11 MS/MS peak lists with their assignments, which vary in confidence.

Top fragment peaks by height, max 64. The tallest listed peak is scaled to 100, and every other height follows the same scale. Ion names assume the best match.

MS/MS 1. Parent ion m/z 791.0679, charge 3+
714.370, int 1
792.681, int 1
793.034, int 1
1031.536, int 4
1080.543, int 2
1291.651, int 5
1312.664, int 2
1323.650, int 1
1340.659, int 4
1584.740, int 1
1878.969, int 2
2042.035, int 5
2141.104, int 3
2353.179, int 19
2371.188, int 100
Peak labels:
714.370 y18 3+
1031.536 y9
1080.543 b9
1291.651 y11
1312.664 a11
1340.659 b11
1878.969 y16
2042.035 y17
2141.104 y18
2371.188 precursor
Peptide call: ETVYTHVLHPYPTQITQSEK (0.90)
Mods: none
Molecular formula: C107H163N27O34
Precursor error: -1.6 ppm
Intensity explained: 84%
Protein match: Dolichyl-diphosphooligosaccharide--protein glycosyltransferase subunit 1 (Rpn1, Q91YQ5)

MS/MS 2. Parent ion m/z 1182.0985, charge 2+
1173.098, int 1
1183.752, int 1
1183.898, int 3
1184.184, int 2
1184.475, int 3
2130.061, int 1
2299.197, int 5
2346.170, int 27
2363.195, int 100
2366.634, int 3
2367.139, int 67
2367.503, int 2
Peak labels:
1173.098 precursor-H2O 2+
2130.061 b22
2363.195 precursor
Peptide call: QGFQLTHSLGGGTGSGM(ox)GTLLISK (0.50)

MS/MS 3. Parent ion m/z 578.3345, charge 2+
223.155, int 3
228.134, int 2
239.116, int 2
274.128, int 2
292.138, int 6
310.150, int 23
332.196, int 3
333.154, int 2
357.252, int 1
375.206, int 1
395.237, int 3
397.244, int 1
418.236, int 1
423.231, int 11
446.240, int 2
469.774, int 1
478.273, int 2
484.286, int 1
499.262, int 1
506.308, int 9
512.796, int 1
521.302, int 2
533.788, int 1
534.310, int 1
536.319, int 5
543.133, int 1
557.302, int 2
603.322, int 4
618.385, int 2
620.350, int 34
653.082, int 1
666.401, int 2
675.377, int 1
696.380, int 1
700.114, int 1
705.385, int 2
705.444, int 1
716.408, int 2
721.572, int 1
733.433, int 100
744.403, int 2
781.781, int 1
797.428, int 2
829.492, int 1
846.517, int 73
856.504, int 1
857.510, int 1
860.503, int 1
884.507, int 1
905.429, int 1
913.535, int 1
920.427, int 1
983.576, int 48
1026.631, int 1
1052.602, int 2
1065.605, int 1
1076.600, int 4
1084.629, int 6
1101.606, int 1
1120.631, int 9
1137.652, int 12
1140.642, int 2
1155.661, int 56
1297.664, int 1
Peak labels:
228.134 int(LN)
292.138 b3-H2O
310.150 b3
332.196 int(FAL)
333.154 int(NFA)
395.237 a4
423.231 b4
446.240 int(LNFA)
478.273 int(HILN)
506.308 y4
536.319 b5
603.322 y5-NH3
620.350 y5
716.408 y6-NH3
733.433 y6
797.428 b7
829.492 y7-NH3
846.517 y7
983.576 y8
1084.629 y9
1155.661 precursor
Peptide call: ATHILNFALR (0.99)
Mods: none
Molecular formula: C53H86N16O13
Precursor error: -1.4 ppm
Intensity explained: 83%
Protein match: Alanine--tRNA ligase, cytoplasmic (Aars1, Q8BGQ7)

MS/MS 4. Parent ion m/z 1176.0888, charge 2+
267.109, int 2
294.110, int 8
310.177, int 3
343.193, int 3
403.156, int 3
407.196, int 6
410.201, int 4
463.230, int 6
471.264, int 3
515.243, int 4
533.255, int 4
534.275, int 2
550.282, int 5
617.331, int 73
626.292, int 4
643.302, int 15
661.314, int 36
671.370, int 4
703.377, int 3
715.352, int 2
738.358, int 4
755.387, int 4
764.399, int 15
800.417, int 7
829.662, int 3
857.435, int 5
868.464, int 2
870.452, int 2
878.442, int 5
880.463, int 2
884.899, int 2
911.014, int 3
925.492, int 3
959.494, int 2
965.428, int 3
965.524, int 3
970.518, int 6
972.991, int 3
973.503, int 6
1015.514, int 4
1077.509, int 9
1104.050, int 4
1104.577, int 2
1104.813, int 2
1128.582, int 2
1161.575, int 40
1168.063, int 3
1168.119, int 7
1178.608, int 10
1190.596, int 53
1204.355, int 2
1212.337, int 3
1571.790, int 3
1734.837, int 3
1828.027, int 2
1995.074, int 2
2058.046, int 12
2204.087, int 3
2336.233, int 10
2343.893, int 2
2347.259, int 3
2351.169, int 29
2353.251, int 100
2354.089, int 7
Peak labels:
267.109 b2
294.110 y2
407.196 y3
463.230 b4
471.264 int(PLLM(ox))
617.331 y5
755.387 int(PWNFPL)
764.399 y6
878.442 y7
972.991 b17 2+
1077.509 b10
1161.575 y9
1190.596 b11
1734.837 b15
2058.046 b18
2351.169 precursor
Peptide call: HEPVGVC(cam)GQIIPWNFPLLM(ox)Q (0.90)
Mods: carbamidomethylation on C7 and oxidation on M19
Molecular formula: C108H163N27O28S2
Precursor error: +1.2 ppm
Intensity explained: 46%
Protein match: Aldehyde dehydrogenase, mitochondrial (Aldh2, P47738)

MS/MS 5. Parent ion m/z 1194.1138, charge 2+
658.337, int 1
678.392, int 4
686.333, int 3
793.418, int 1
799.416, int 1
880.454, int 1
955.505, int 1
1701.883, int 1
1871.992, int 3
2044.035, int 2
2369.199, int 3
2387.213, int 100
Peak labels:
658.337 a7
678.392 y6
686.333 b7
793.418 y7
799.416 b8
880.454 y8
955.505 b10
1701.883 y17
1871.992 y19
2044.035 y21
2387.213 precursor
Peptide call: ITEGDAVIGVASSGLHSN(deam)GFSLVR (0.90)
Mods: deamidation on N18
Molecular formula: C103H167N29O36
Precursor error: +0.1 ppm
Intensity explained: 98%
Protein match: Trifunctional purine biosynthetic protein adenosine-3 (Gart, Q64737)

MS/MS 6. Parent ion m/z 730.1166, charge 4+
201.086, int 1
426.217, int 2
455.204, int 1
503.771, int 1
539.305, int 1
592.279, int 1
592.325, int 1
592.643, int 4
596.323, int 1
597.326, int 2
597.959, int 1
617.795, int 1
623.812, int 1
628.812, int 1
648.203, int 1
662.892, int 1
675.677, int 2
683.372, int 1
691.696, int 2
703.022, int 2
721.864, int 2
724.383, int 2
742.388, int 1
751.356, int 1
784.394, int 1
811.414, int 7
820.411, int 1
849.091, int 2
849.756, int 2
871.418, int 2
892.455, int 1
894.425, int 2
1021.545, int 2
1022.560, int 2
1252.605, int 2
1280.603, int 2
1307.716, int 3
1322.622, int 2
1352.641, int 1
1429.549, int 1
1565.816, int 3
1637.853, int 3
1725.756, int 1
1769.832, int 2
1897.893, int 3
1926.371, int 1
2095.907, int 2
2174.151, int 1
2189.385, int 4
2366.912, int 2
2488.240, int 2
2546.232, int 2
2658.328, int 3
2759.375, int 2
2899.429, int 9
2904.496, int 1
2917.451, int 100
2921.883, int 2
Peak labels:
539.305 y5
596.323 y6
691.696 y20 3+
703.022 b20 3+
724.383 y7
784.394 y22 3+
811.414 y8
849.091 y24 3+
1021.545 y10
1252.605 a12
1280.603 b12
1307.716 y13
1637.853 y16
2488.240 y23
2658.328 y25
2759.375 y26
2917.451 precursor
Peptide call: ASTIGHYDINAHAC(cam)VTGKPISQGGIHGR (0.90)
Mods: carbamidomethylation on C14
Molecular formula: C124H197N41O39S
Precursor error: -1.4 ppm
Intensity explained: 65%
Protein match: Glutamate dehydrogenase 1, mitochondrial (Glud1, P26443)

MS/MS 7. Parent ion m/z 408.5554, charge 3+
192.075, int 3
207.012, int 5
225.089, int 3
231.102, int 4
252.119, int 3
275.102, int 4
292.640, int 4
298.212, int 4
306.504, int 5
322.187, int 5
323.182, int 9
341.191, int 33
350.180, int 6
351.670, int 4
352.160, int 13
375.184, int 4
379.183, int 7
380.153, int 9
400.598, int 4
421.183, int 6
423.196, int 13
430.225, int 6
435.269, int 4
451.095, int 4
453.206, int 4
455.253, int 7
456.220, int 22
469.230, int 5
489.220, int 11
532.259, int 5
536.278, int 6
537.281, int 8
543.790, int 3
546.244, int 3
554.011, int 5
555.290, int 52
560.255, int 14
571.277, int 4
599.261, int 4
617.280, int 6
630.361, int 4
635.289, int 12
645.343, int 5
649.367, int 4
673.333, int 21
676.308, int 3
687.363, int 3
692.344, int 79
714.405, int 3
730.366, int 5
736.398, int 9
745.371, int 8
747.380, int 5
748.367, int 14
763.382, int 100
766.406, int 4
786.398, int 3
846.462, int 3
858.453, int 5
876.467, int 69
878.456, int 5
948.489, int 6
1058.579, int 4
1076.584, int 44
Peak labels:
298.212 int(IIA)
322.187 int(IAH)
323.182 y3-H2O
341.191 y3
352.160 int(HVD)
423.196 int(AHVD)
430.225 y8-NH3 2+
435.269 int(IIAH)
456.220 y4
489.220 int(HVDH)
537.281 y5-H2O
555.290 y5
692.344 y6
745.371 y7-H2O
763.382 y7
858.453 y8-H2O
876.467 y8
1058.579 y10-H2O
1076.584 y10
Peptide call: FSIIAHVDHGK (0.99)
Mods: none
Molecular formula: C56H86N16O15
Precursor error: -1.2 ppm
Intensity explained: 66%
Protein match: Translation factor Guf1, mitochondrial (Guf1, Q8C3X4)

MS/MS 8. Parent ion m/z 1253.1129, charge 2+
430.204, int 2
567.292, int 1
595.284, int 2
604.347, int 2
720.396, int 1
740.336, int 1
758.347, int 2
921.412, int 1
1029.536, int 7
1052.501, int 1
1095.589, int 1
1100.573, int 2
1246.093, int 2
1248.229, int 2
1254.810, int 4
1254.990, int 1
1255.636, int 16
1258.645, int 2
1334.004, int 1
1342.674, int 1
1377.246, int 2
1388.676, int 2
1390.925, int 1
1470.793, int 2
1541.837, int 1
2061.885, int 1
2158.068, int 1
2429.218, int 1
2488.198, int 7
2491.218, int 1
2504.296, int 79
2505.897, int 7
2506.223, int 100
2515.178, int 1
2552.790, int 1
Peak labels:
430.204 b4-H2O
567.292 a5
595.284 b5
604.347 y5
740.336 b6-H2O
758.347 b6
921.412 b7
1029.536 y9
1100.573 y10
1342.674 y12
2061.885 b17
Peptide call: NFSVFYYEIQNAPEQAC(cam)LLAK (0.90)
Mods: carbamidomethylation on C17
Molecular formula: C115H169N27O34S
Precursor error: +2.7 ppm
Intensity explained: 9%
Protein match: 14-3-3 protein eta (Ywhah, P68510)

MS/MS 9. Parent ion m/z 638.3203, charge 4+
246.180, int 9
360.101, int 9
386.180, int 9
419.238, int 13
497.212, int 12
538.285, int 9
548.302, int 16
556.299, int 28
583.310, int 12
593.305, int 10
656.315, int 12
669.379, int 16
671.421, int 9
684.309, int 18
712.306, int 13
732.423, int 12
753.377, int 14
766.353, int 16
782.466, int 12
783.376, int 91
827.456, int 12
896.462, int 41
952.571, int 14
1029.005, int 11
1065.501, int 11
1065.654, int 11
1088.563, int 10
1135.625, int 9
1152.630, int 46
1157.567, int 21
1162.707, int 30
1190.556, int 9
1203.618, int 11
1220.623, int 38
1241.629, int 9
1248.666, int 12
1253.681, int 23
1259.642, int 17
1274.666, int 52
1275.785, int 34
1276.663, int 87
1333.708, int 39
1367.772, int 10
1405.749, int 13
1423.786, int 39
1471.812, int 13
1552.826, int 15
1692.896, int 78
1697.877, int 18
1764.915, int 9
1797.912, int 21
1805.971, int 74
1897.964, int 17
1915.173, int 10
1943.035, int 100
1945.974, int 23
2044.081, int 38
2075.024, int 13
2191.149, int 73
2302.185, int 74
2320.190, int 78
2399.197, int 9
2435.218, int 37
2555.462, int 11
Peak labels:
246.180 y2
360.101 b3
497.212 int(EFT(-h2o)H)
538.285 y4
753.377 y6
1220.623 y10
1333.708 y11
1692.896 y14-H2O
1805.971 y15-H2O
1943.035 y16-H2O
2044.081 y17
2191.149 y18
2302.185 y19-H2O
2320.190 y19
2435.218 y20
Peptide call: DDEFT(-h2o)HLYTLIVRPDNTYEVK (0.40) or DDEFTHLYT(-h2o)LIVRPDNTYEVK (0.35)
The site of the modification is ambiguous.

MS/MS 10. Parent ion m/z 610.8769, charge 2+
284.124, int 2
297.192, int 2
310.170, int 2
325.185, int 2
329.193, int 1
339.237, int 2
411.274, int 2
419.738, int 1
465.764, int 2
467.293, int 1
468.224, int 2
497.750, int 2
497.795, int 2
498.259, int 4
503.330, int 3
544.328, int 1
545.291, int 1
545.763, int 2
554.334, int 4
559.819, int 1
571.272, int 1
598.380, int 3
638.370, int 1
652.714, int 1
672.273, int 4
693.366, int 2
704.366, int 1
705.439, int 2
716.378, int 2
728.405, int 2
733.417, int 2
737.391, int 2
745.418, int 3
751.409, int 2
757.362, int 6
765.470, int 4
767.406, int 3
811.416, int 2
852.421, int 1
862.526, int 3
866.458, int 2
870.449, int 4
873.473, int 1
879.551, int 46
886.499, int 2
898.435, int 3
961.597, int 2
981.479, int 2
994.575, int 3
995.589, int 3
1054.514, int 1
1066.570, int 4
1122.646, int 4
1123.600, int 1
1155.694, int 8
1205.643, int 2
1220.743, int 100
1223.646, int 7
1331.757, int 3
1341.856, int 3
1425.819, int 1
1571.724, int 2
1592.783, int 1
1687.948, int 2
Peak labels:
284.124 int(DPA)
329.193 y3
497.795 y9 2+
554.334 y10 2+
598.380 y5
765.470 y7-NH3
862.526 y8-NH3
879.551 y8
994.575 y9
1220.743 precursor
Peptide call: IIDPAILRPGR (0.55) or ILDPALLRPGR (0.20) or LLDPALLRPGR (0.20)
I/L variants: identical fragment masses.

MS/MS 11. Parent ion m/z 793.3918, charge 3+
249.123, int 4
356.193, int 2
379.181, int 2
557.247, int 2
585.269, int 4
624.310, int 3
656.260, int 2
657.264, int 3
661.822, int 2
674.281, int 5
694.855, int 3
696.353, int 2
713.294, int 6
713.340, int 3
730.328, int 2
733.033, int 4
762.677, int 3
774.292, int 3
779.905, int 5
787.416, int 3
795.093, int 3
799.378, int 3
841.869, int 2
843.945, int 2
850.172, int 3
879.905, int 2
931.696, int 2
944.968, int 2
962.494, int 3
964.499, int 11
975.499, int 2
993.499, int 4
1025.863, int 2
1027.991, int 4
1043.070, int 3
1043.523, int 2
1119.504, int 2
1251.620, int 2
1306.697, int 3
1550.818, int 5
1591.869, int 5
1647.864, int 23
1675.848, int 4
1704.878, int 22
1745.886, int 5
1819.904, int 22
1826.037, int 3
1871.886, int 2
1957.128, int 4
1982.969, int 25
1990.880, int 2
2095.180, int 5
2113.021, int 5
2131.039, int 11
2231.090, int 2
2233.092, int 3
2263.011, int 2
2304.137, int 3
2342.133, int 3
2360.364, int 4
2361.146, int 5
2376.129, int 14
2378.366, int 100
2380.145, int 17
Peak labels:
249.123 b2
674.281 b5
713.294 b6-H2O
843.945 y17-H2O 2+
964.499 y9
1306.697 y13
1550.818 y15
1647.864 y16
1704.878 y17
1819.904 y18
1982.969 y19
2231.090 y21
Peptide call: FTFYDGPPFATGLPHYGHILAG (0.90)
Mods: none
Molecular formula: C116H156N26O29
Precursor error: +0.2 ppm
Intensity explained: 31%
Protein match: Isoleucine--tRNA ligase, cytoplasmic (Iars1, Q8BU30)

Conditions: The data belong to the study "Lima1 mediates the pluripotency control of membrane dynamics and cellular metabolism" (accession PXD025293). Taxonomy: Mus musculus. Proteolysis was carried out with trypsin. Acquisition instrument: timsTOF Pro. These are deconvoluted peaks, so an ion of higher charge, the precursor included, can appear at its 1+ m/z.